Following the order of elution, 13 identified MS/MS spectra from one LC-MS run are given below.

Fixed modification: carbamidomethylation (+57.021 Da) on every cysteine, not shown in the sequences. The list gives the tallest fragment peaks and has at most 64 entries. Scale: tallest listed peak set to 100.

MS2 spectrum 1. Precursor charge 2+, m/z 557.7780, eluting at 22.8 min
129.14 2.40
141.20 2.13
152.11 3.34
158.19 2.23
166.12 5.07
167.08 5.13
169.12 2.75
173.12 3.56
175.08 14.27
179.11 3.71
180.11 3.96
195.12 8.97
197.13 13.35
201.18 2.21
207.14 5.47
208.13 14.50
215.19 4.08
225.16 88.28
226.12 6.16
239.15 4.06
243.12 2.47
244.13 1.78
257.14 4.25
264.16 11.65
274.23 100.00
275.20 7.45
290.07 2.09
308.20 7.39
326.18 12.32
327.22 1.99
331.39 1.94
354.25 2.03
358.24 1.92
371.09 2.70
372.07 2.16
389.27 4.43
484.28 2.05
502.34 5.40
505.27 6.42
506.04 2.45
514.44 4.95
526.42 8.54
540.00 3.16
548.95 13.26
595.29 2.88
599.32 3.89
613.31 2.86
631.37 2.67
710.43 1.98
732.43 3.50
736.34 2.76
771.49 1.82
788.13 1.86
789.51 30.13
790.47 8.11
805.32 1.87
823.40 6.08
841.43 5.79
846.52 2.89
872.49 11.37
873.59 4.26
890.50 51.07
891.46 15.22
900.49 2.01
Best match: SHTGTELDVR
Match probability: 99%
Observed mass: 1113.541 Da
What each peak is:
| m/z | ion |
|---|---|
| 274.23 | y2 |
| 225.16 | b2 |
| 890.50 | y8 |
| 789.51 | y7 |
| 891.46 | y8 isotope |
| 208.13 | b2-17 |
| 175.08 | y1 |
| 197.13 | a2 |
| 548.95 | parent-18^2+ |
| 326.18 | b3 |
| 872.49 | y8-18 |
| 790.47 | y7 isotope |
| 308.20 | b3-18 |
| 823.40 | b8-18 |
| 841.43 | b8 |
| 207.14 | b2-18 |
| 502.34 | y4 |
| 389.27 | y3 |
| 873.59 | y8-18 isotope |
| 257.14 | y2-17 |
| 732.43 | y6 |
| 595.29 | b6-18 |
| 613.31 | b6 |
| 631.37 | y5 |
| 158.19 | y1-17 |
| 484.28 | b5 |
| 771.49 | y7-18 |

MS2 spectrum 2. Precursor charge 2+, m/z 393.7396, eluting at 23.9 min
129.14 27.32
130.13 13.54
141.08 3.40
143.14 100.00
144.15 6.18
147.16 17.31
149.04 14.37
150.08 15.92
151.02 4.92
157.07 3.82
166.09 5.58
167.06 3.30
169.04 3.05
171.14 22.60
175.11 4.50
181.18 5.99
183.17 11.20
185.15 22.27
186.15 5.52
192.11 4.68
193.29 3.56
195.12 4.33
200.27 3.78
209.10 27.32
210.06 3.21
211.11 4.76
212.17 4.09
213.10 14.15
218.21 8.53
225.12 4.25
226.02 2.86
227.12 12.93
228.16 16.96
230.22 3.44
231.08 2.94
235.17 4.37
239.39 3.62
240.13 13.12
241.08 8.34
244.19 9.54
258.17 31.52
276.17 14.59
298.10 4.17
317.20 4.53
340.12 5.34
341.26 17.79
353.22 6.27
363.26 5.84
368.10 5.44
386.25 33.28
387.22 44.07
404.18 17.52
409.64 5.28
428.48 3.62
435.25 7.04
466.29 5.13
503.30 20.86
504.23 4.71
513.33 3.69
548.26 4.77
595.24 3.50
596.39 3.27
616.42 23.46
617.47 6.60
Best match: AVLVQEK
Match probability: 99%
Observed mass: 785.465 Da
What each peak is:
| m/z | ion |
|---|---|
| 143.14 | a2 |
| 387.22 | y3-17 |
| 386.25 | y3-18 |
| 258.17 | y2-18 |
| 129.14 | y1-18 |
| 616.42 | y5 |
| 171.14 | b2 |
| 503.30 | y4 |
| 404.18 | y3 |
| 147.16 | y1 |
| 276.17 | y2 |
| 617.47 | y5 isotope |
| 504.23 | y4 isotope |

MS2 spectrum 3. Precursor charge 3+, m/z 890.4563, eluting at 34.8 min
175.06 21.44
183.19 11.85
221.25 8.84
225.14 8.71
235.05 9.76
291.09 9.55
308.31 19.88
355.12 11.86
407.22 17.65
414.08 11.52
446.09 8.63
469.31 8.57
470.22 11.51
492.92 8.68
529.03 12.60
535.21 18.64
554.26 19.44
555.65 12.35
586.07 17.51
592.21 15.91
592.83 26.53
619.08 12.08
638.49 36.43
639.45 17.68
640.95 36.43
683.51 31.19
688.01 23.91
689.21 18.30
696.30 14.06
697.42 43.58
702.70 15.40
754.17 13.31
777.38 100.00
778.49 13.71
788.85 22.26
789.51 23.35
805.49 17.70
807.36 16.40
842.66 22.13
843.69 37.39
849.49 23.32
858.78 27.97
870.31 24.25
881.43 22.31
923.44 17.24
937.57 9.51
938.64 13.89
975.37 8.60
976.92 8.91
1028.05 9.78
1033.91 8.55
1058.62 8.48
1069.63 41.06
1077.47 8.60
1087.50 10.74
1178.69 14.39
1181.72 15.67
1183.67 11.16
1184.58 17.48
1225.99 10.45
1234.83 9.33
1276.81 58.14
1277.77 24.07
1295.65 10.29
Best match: LGHPTRDPHGDPIPAADGQVPTPPAR
Match probability: 90%
Observed mass: 2668.347 Da
What each peak is:
| m/z | ion |
|---|---|
| 777.38 | b7 |
| 1276.81 | y13 |
| 697.42 | b13^2+ |
| 638.49 | y6 |
| 640.95 | b12^2+ |
| 1277.77 | y13 isotope |
| 308.31 | b3 |
| 639.45 | y6 isotope |
| 1181.72 | y23^2+ |
| 778.49 | b7 isotope |
| 1183.67 | b11 |

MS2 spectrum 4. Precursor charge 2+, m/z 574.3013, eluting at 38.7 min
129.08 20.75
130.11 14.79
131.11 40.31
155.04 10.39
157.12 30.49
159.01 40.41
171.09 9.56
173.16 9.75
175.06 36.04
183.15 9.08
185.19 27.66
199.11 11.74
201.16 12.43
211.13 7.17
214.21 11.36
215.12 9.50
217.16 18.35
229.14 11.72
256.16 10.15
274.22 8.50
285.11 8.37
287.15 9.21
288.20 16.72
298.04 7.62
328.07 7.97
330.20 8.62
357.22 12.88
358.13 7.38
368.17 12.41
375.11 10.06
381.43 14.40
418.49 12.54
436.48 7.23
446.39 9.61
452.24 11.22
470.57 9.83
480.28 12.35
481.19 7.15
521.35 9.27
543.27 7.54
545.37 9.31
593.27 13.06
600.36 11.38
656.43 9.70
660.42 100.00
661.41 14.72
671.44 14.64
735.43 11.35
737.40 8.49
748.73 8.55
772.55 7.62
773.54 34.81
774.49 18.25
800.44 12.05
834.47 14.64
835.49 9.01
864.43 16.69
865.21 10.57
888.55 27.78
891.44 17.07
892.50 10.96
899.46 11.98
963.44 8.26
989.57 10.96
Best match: SATDLSPTSLR
Match probability: 99%
Observed mass: 1146.588 Da
What each peak is:
| m/z | ion |
|---|---|
| 660.42 | y6 |
| 159.01 | b2 |
| 131.11 | a2 |
| 175.06 | y1 |
| 773.54 | y7 |
| 157.12 | y1-18 |
| 888.55 | y8 |
| 774.49 | y7 isotope |
| 288.20 | y2 |
| 661.41 | y6 isotope |
| 357.22 | b4-18 or y3-18 |
| 989.57 | y9 |
| 375.11 | b4 |

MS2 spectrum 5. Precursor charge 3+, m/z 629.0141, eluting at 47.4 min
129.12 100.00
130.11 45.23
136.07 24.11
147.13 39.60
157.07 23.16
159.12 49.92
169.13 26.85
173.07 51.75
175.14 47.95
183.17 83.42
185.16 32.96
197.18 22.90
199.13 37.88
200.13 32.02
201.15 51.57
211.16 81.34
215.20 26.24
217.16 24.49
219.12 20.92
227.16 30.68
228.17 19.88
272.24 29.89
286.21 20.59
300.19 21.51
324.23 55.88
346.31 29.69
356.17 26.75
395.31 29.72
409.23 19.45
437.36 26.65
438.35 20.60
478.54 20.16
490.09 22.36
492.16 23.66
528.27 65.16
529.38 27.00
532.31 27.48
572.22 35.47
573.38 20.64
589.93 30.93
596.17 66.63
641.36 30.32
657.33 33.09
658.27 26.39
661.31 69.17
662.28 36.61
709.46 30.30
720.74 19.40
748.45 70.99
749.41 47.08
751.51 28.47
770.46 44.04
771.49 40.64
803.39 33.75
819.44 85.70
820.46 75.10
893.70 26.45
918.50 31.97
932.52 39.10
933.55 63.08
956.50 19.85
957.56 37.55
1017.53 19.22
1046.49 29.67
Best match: VPEETLAKVDSAIADAKK
Match probability: 99%
Observed mass: 1884.020 Da
What each peak is:
| m/z | ion |
|---|---|
| 129.12 | y1-18 |
| 596.17 | y17^3+ |
| 770.46 | b15^2+ |
| 147.13 | y1 |
| 803.39 | y8 |
| 918.50 | y9 |
| 346.31 | y3 |
| 532.31 | y5 |
| 169.13 | a2 |
| 893.70 | y17^2+ |
| 197.18 | b2 |
| 1017.53 | y10 |

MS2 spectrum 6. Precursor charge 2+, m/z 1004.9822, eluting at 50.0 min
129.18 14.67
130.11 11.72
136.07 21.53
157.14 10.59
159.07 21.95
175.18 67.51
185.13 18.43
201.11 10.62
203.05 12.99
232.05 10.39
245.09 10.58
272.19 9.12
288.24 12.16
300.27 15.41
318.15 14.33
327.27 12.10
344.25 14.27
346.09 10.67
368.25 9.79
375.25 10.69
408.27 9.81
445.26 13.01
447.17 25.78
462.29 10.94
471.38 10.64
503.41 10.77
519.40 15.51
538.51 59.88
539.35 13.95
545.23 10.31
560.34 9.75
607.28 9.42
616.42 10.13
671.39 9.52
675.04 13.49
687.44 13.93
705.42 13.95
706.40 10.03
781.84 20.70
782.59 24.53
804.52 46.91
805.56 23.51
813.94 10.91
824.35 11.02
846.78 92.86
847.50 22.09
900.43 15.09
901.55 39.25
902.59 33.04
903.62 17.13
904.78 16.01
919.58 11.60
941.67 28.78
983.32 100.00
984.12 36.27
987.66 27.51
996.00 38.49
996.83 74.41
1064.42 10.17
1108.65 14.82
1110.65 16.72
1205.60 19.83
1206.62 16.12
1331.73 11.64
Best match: TTDEITGTDRDVSVGTWR
Match probability: 99%
Observed mass: 2007.950 Da
What each peak is:
| m/z | ion |
|---|---|
| 846.78 | y15^2+ |
| 996.83 | parent-17^2+ |
| 175.18 | y1 or a2 |
| 538.51 | y9^2+ |
| 804.52 | y7 |
| 901.55 | y8-18 |
| 996.00 | parent-18^2+ |
| 447.17 | b4 |
| 805.56 | y7 isotope |
| 159.07 | Imm-W |
| 1205.60 | b11 |
| 185.13 | b2-18 |
| 1206.62 | b11 isotope |
| 519.40 | y4 |
| 300.27 | b3-18 |
| 318.15 | b3 |
| 344.25 | y2-17 |
| 705.42 | y6 |
| 675.04 | y12^2+ |
| 445.26 | y3-17 |
| 203.05 | b2 |
| 1331.73 | y12-17 |
| 919.58 | y8 |
| 462.29 | y3 |
| 157.14 | y1-18 |
| 560.34 | b5 |

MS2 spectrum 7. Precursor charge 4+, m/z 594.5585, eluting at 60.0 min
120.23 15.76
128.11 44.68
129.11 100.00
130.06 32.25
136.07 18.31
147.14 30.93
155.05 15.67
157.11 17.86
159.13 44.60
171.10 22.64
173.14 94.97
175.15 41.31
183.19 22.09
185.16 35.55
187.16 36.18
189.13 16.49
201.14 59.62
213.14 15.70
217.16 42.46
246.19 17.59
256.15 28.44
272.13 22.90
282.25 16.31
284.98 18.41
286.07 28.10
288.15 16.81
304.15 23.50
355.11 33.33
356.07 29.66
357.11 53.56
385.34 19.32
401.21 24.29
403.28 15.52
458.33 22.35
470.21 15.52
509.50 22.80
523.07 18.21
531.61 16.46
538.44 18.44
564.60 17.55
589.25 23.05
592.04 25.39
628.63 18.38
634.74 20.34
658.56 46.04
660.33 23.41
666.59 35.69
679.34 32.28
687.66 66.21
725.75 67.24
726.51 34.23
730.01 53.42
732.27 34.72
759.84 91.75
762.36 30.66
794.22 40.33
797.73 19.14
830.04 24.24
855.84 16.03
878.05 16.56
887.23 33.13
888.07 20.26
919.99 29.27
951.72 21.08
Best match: VTDSAEDAKTIAEEIGRPVM[Oxidation]VK
Match probability: 99%
Observed mass: 2374.205 Da
What each peak is:
| m/z | ion |
|---|---|
| 129.11 | y1-18 |
| 173.14 | a2 |
| 725.75 | y20^3+ |
| 687.66 | y19^3+ |
| 201.14 | b2 |
| 730.01 | y13^2+ |
| 658.56 | y18^3+ |
| 794.22 | y14^2+ |
| 666.59 | b13^2+ |
| 887.23 | y16^2+ |
| 679.34 | y12^2+ |
| 147.14 | y1 |
| 589.25 | y5 |
| 458.33 | y8^2+ |
| 183.19 | b2-18 |
| 951.72 | y17^2+ |
| 523.07 | y9^2+ |
| 246.19 | y2 |
| 288.15 | a3 |
| 403.28 | b4 |

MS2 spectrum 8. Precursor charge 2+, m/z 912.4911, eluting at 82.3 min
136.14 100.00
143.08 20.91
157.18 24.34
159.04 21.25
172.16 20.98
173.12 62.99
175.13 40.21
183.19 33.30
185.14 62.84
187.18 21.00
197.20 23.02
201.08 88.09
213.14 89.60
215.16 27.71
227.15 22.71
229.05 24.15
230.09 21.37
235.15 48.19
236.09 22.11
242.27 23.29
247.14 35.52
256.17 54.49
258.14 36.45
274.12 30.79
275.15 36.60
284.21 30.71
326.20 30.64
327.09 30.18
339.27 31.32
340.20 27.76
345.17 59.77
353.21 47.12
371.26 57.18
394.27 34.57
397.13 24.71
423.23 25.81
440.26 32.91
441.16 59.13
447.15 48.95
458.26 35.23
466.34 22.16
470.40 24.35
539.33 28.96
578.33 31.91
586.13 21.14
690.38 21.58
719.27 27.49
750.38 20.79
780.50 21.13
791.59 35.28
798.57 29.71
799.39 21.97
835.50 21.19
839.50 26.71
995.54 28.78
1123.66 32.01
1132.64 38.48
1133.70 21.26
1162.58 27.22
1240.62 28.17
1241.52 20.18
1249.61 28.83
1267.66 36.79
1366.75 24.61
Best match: SSVAIVGSGNISTDLLYK
Match probability: 90%
Observed mass: 1822.968 Da
What each peak is:
| m/z | ion |
|---|---|
| 136.14 | Imm-Y |
| 345.17 | b4 |
| 256.17 | b3-18 |
| 175.13 | b2 |
| 1267.66 | y12 |
| 458.26 | b5 |
| 440.26 | b5-18 |
| 1123.66 | y10 |
| 274.12 | b3 |
| 539.33 | b6-18 |
| 1249.61 | y12-18 |
| 839.50 | y7 |
| 423.23 | y3 |
| 1366.75 | y13 |
| 157.18 | b2-18 |

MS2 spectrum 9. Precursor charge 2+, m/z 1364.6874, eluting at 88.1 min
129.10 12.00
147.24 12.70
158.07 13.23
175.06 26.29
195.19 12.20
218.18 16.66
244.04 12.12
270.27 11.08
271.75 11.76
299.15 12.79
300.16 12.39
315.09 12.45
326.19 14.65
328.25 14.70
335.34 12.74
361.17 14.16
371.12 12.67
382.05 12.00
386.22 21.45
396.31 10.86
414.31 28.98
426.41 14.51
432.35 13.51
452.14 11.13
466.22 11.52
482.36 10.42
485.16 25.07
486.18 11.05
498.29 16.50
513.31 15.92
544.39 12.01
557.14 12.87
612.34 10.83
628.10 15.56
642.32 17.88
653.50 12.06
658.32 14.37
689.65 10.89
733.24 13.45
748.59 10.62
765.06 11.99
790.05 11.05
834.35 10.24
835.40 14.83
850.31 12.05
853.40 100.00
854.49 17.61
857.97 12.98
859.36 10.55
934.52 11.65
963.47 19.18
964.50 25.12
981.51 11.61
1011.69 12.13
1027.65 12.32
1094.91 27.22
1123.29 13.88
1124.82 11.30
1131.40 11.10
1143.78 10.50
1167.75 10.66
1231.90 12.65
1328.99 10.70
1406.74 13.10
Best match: AGEGVVNPDGTLTAGPVVLQPEEYTSK
Match probability: 90%
Observed mass: 2727.360 Da
What each peak is:
| m/z | ion |
|---|---|
| 853.40 | y7 |
| 414.31 | b5 |
| 964.50 | y8-17 |
| 386.22 | a5 |
| 963.47 | y8-18 |
| 854.49 | y7 isotope |
| 498.29 | y4 |
| 513.31 | b6 |
| 835.40 | y7-18 |
| 335.34 | y3 |
| 147.24 | y1 |
| 315.09 | b4 |
| 129.10 | b2 |
| 981.51 | y8 |
| 396.31 | b5-18 |

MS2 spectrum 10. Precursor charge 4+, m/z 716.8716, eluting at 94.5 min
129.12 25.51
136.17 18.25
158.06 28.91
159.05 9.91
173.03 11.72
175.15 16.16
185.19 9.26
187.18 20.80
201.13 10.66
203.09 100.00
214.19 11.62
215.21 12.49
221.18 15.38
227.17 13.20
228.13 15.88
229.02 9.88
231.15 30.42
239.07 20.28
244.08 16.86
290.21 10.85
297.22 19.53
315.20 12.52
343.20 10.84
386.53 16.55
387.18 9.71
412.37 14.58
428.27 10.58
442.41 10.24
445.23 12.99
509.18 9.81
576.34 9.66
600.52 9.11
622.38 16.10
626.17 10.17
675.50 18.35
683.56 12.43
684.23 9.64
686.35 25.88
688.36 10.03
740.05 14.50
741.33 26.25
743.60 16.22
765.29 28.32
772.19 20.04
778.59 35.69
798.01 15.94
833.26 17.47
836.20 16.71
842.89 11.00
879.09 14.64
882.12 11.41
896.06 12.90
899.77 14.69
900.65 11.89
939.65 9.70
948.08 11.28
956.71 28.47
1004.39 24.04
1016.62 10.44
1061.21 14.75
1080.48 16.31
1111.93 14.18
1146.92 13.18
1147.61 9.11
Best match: MVEGGVATIEDVDKAVVAGLSHPM[Oxidation]GPLR
Match probability: 99%
Observed mass: 2863.457 Da
What each peak is:
| m/z | ion |
|---|---|
| 203.09 | a2 |
| 231.15 | b2 |
| 158.06 | y1-17 |
| 741.33 | y21^3+ |
| 686.35 | y6 |
| 1004.39 | y19^2+ |
| 675.50 | y13^2+ |
| 1080.48 | y10 |
| 175.15 | y1 |
| 798.01 | y23^3+ |
| 879.09 | y26^3+ |
| 412.37 | y7^2+ |
| 1146.92 | y22^2+ |
| 882.12 | y17^2+ |
| 442.41 | y4 |
| 939.65 | y18^2+ |
| 576.34 | y11^2+ |

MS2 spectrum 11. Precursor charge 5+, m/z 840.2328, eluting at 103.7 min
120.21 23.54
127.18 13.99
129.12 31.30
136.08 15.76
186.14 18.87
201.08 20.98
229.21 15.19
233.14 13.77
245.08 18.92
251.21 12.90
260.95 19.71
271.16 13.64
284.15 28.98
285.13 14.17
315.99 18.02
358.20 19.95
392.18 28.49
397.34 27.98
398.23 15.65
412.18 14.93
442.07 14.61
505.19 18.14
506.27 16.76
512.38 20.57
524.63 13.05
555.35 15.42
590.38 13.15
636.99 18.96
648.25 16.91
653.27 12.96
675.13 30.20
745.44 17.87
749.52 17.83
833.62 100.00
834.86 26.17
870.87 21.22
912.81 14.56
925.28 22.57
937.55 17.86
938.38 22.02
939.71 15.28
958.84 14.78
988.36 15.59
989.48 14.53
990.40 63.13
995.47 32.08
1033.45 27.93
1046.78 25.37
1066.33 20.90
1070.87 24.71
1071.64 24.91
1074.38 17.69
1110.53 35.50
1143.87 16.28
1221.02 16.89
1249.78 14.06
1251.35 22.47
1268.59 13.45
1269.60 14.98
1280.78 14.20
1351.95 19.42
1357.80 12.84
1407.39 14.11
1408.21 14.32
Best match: LFDELGVNVNNGLSDLYDKIEALPASQREEIIEDLHK
Match probability: 90%
Observed mass: 4196.128 Da
What each peak is:
| m/z | ion |
|---|---|
| 990.40 | b18^2+ |
| 1110.53 | b20^2+ or y19^2+ |
| 129.12 | y1-18 |
| 675.13 | b6 |
| 284.15 | y2 |
| 397.34 | y3 |
| 120.21 | Imm-F |
| 938.38 | y24^3+ |
| 512.38 | y4 |
| 358.20 | b3-18 |
| 260.95 | b2 |
| 505.19 | b4 |
| 136.08 | Imm-Y |
| 233.14 | a2 |

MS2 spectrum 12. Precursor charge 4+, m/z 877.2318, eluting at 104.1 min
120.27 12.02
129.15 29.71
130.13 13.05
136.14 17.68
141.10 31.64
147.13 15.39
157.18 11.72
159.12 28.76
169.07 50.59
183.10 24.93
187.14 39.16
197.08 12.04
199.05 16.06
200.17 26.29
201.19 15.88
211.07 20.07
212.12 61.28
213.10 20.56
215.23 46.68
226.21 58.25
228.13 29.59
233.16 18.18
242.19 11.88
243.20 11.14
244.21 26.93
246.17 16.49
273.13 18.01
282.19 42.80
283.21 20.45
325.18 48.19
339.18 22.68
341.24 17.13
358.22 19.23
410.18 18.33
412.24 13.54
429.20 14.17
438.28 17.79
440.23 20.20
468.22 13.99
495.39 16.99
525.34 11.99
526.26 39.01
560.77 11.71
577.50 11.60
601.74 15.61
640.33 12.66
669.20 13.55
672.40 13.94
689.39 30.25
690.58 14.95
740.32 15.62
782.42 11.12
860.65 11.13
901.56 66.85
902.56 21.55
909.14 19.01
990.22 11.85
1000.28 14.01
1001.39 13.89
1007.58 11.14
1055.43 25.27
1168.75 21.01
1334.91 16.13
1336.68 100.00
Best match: LPNISASVPQLLAAIKELQGKGYNVPDYPANPK
Match probability: 90%
Observed mass: 3504.898 Da
What each peak is:
| m/z | ion |
|---|---|
| 901.56 | y8 |
| 226.21 | y2-18 |
| 325.18 | b3 |
| 215.23 | y4^2+ |
| 526.26 | y5 |
| 689.39 | y6 |
| 129.15 | y1-18 |
| 244.21 | y2 |
| 183.10 | a2 |
| 902.56 | y8 isotope |
| 211.07 | b2 |
| 358.22 | y3 |
| 909.14 | y25^3+ |
| 438.28 | b4 |
| 136.14 | Imm-Y |
| 341.24 | y3-17 |
| 147.13 | y1 |
| 690.58 | y6 isotope |
| 429.20 | y4 |
| 672.40 | y6-17 |
| 412.24 | y4-17 |
| 525.34 | b5 |
| 1007.58 | b10 |
| 782.42 | b8 |

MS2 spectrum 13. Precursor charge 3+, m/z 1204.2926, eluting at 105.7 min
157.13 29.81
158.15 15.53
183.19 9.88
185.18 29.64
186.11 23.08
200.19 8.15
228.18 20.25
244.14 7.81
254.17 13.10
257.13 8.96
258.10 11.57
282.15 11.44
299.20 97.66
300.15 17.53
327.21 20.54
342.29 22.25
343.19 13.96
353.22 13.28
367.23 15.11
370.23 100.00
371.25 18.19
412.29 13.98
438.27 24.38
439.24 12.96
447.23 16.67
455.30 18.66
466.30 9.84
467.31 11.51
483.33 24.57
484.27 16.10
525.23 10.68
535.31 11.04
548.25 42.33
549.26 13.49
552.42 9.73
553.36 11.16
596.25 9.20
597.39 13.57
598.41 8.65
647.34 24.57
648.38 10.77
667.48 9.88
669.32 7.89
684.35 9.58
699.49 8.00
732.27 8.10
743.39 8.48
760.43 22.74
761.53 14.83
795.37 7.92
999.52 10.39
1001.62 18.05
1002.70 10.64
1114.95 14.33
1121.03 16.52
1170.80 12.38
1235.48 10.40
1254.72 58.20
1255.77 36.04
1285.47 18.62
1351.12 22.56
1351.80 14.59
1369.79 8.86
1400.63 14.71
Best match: ALNALNSQVMTEVTAAAAELDKDPGVGAIIVTGNEK
Match probability: 99%
Observed mass: 3609.856 Da
What each peak is:
| m/z | ion |
|---|---|
| 370.23 | b4 |
| 299.20 | b3 |
| 1254.72 | y13 |
| 548.25 | y5 |
| 1255.77 | y13 isotope |
| 157.13 | a2 |
| 185.18 | b2 |
| 483.33 | b5 |
| 647.34 | y6 |
| 760.43 | y7 |
| 455.30 | a5 |
| 1285.47 | y26^2+ |
| 371.25 | b4 isotope |
| 1001.62 | y10 |
| 447.23 | y4 |
| 597.39 | b6 |
| 549.26 | y5 isotope |
| 353.22 | b4-17 |
| 282.15 | b3-17 |
| 648.38 | y6 isotope |
| 1002.70 | y10 isotope |
| 466.30 | b5-17 |
| 684.35 | b7 |
| 1369.79 | y14 |
| 743.39 | y7-17 |
| 795.37 | b8-17 |

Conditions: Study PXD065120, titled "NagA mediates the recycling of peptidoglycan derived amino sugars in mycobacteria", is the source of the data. Species sampled: Mycolicibacterium smegmatis. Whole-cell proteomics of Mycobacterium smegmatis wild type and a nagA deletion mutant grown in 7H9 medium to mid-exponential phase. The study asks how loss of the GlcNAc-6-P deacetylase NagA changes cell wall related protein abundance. Conditions of this sample: material: whole cells; medium: Middlebrook 7H9; time: mid-exponential phase (OD600 0.8); genotype: wild type. The peptides come from proteins digested with trypsin. Instrument used: Orbitrap Fusion. Fragment m/z values are accurate only to about 0.5.